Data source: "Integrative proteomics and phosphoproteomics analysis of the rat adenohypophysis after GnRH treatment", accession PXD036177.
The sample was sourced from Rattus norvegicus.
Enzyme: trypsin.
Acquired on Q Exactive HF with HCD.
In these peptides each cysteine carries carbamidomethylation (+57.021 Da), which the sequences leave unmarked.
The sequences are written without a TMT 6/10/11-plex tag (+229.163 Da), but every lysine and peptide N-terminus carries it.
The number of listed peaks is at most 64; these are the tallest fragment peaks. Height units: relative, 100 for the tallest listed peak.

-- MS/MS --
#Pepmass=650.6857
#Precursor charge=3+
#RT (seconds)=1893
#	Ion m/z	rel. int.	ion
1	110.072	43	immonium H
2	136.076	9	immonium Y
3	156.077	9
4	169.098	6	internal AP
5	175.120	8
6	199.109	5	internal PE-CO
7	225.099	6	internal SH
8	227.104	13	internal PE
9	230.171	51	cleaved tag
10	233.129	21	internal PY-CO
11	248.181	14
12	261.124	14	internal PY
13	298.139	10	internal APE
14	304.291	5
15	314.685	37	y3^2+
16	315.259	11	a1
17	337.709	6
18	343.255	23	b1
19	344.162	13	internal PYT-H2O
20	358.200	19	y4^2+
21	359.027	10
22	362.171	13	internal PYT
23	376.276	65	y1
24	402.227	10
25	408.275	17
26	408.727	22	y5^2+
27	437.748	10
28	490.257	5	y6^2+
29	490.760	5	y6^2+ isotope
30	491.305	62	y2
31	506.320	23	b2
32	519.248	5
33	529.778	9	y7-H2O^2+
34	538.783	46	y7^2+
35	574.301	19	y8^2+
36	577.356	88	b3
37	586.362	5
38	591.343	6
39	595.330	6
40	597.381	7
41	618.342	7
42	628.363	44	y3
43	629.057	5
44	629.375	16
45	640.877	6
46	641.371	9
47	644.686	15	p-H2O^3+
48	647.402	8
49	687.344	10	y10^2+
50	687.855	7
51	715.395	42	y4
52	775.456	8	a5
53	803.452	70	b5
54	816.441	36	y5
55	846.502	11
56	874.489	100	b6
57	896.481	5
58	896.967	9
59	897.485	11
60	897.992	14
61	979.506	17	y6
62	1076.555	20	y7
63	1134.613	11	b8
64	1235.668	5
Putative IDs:
  IYAPEAPYTSHDK - 99%
Modified residues: only the fixed ones
Molecular formula: C84[13C]8H138N18[15N]2O26
Calculated mass: 1949.0300 Da
Error: +2.7 ppm
Cleavages seen: 11 of 12
Species: Rattus norvegicus
Stretches of unproven order: P4-E5